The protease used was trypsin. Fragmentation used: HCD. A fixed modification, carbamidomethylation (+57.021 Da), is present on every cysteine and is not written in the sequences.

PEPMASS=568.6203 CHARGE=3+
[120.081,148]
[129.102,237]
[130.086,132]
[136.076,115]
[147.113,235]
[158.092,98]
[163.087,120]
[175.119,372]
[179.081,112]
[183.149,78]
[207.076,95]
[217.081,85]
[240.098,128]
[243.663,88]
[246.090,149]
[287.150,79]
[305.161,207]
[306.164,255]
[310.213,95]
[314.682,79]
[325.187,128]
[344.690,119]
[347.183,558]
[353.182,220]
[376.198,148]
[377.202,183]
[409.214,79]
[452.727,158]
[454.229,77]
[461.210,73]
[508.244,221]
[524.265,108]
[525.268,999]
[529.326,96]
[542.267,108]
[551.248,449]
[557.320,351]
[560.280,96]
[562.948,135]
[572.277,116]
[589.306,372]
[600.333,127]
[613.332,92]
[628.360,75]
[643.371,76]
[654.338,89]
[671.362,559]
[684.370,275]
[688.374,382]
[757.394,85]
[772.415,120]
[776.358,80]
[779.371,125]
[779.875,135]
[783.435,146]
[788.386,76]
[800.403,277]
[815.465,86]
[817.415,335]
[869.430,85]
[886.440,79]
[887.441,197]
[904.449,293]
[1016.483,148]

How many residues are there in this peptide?
14 residues long.

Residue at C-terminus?
Lysine, written K.

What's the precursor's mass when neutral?
Applying (m/z − 1.00728) × 3 yields 1702.839 Da.

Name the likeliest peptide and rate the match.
{"(+43.01)-FRPLNESEVNRGDK": "99%"}

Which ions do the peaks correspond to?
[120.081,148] Imm-F
[129.102,237] y1-H2O
[130.086,132] y1-NH3
[136.076,115] ?
[147.113,235] y1
[158.092,98] ?
[163.087,120] a1
[175.119,372] ?
[179.081,112] ?
[183.149,78] ?
[207.076,95] ?
[217.081,85] internal-ES
[240.098,128] ?
[243.663,88] ?
[246.090,149] ?
[287.150,79] ?
[305.161,207] ?
[306.164,255] ?
[310.213,95] ?
[314.682,79] ?
[325.187,128] internal-PLN
[344.690,119] y6++
[347.183,558] b2
[353.182,220] ?
[376.198,148] ?
[377.202,183] ?
[409.214,79] y7++
[452.727,158] y8++
[454.229,77] internal-PLNE
[461.210,73] ?
[508.244,221] y9-H2O++
[524.265,108] ?
[525.268,999] ?
[529.326,96] a4
[542.267,108] ?
[551.248,449] ?
[557.320,351] b4
[560.280,96] ?
[562.948,135] parent-NH3+++
[572.277,116] y5-NH3
[589.306,372] y5
[600.333,127] ?
[613.332,92] ?
[628.360,75] ?
[643.371,76] a5
[654.338,89] b5-NH3
[671.362,559] b5
[684.370,275] ?
[688.374,382] y6
[757.394,85] y13++
[772.415,120] a6
[776.358,80] ?
[779.371,125] b13++
[779.875,135] b13++ isotope
[783.435,146] ?
[788.386,76] ?
[800.403,277] b6
[815.465,86] ?
[817.415,335] y7
[869.430,85] b7-H2O
[886.440,79] y8-H2O
[887.441,197] b7
[904.449,293] y8
[1016.483,148] b8

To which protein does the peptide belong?
Kinesin-1 heavy chain (KIF5B, P33176), residues 15 to 28.